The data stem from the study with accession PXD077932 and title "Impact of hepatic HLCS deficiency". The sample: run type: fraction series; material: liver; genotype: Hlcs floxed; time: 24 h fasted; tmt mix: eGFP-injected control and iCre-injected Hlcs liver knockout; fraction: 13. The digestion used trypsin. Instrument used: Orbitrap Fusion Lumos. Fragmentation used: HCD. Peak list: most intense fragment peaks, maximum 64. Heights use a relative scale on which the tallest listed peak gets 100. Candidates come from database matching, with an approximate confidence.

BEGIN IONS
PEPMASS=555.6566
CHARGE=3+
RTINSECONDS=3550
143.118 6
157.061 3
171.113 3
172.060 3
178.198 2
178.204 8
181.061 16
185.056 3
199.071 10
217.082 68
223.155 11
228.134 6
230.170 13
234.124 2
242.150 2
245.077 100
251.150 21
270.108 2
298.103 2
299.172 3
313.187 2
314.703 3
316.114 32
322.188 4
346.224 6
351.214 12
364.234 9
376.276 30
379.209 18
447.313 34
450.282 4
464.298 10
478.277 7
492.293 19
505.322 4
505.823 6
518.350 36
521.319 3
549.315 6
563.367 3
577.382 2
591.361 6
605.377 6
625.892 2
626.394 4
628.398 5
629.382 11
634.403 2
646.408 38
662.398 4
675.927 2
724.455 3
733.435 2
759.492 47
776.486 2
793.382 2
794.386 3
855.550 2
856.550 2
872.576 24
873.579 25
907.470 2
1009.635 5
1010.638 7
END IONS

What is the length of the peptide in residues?
14 residues long.

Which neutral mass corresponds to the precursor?
Evaluating 3 × (m/z − 1.00728) gives 1663.948 Da.

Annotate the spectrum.
245.077 b2
217.082 a2
759.492 y5
646.408 y4
518.350 y3
447.313 y2
316.114 b3
376.276 y1
873.579 y6 isotope
872.576 y6
251.150 int. LH
492.293 int. HLIQ
379.209 int. GALH
230.170 cleaved tag
629.382 y4-NH3
223.155 int. LH-CO
364.234 int. LHL
143.118 int. AV-CO
228.134 int. AVG
628.398 y4-H2O
1009.635 y7
322.188 int. ALH
505.322 y7^2
299.172 int. AVGA
171.113 int. AV
856.550 y6-NH3 isotope
298.103 b3-H2O
242.150 int. IQ
855.550 y6-NH3
793.382 b8
313.187 int. IQA
625.892 y10^2

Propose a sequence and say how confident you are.
DEAVGALHLIQAAK[TMT6plex] 0.99

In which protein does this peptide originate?
Bifunctional UDP-N-acetylglucosamine 2-epimerase/N-acetylmannosamine kinase (Gne, Q91WG8), residues 619 to 632.